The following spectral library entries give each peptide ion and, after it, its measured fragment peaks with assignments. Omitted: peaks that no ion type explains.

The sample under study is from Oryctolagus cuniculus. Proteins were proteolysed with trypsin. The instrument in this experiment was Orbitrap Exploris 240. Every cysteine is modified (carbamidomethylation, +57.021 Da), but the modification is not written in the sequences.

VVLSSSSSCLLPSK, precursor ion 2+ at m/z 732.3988
[171.149] 1.00 (a2)
[331.198] 0.86 (y3)
[199.144] 0.80 (b2)
[129.102] 0.60 (y1-H2O)
[147.113] 0.41 (y1)
[1152.556] 0.32 (y11)
[130.087] 0.23 (y1-NH3)
[1065.529] 0.21 (y10)
[1265.647] 0.20 (y12)
[234.145] 0.20 (y2)
[444.279] 0.16 (y4)
[978.496] 0.14 (y9)
[891.463] 0.10 (y8)
[312.227] 0.07 (b3)
Posterior probability: 0.90